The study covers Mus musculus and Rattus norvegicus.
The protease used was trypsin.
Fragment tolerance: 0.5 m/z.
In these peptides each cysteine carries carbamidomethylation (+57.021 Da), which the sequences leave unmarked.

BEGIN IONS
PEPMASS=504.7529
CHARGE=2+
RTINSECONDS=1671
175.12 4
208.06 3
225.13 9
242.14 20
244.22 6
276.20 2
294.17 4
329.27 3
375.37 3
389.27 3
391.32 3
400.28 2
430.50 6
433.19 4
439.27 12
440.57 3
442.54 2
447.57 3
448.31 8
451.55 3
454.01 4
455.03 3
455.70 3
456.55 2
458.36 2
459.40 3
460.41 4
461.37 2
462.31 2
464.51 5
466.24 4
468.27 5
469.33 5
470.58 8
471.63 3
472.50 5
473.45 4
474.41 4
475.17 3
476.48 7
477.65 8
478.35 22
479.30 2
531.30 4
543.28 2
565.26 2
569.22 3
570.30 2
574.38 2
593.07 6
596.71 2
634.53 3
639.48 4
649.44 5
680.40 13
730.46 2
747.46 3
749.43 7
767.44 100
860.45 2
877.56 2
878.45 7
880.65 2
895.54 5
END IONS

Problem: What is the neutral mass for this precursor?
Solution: The value is 1007.491 Da, the product of (m/z − 1.00728) and 2.

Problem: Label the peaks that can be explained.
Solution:
- 244.22: y(2) +PK
- 391.32: y(3) +F
- 478.35: y(4) +S
- 680.40: y(6) +SD
- 767.44: y(7) +S
- 895.54: y(8) +Q
- 242.14: b(2) +IQ
- 329.27: b(3) +S
- 531.30: b(5) +SD
- 460.41: y(4)-H2O
- 749.43: y(7)-H2O
- 877.56: y(8)-H2O
- 878.45: y(8)-NH3
- 439.27: y(8)-H2O++
- 225.13: b(2)-NH3
- 747.46: b(7)-H2O
- 479.30: y(4) M+1

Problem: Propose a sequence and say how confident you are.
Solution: IQSSDSFPK 0.99

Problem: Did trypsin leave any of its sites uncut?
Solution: Missed sites: 0.

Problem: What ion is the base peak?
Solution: The ion observed at m/z 767.44 is y(7). It represents the last 7 residues (SSDSFPK), charge 1+.

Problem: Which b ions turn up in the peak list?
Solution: b2, b3 and b5.

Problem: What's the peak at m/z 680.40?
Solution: Peak m/z 680.40 -> y(6): the last 6 residues (SDSFPK), charge 1+.